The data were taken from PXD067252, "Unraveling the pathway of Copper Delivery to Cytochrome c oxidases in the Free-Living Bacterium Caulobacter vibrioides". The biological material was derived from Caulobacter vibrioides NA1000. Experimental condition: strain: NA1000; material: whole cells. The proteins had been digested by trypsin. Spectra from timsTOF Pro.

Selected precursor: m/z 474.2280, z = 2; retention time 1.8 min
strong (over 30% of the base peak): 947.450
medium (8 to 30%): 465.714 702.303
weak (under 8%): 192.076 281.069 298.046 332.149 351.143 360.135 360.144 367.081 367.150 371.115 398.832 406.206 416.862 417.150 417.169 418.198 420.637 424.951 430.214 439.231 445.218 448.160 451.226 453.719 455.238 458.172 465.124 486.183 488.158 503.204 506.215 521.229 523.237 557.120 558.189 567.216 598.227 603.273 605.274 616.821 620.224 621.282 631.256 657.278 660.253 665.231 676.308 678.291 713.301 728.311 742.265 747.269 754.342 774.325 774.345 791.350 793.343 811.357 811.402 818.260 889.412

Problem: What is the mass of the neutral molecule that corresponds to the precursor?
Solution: Taking the proton mass 1.00728 off the m/z and then multiplying by 2 gives 946.441 Da.

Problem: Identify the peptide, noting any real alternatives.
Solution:
#1 RGEC[Carbamidomethyl]QAAR - very strong

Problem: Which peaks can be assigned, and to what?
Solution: 465.714 (parent-NH3 2+) | 486.183 (b4-NH3) | 503.204 (b4) | 605.274 (y5) | 631.256 (b5) | 702.303 (b6) | 774.325 (y7-NH3) | 791.350 (y7) | 947.450 (parent)

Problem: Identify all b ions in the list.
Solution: b4, b5 and b6.

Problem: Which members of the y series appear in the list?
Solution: y5 and y7.

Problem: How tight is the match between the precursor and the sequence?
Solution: Calculation gives m/z 474.2274, hence an error of +1.2 ppm.

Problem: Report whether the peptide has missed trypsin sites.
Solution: 1 missed, following R1.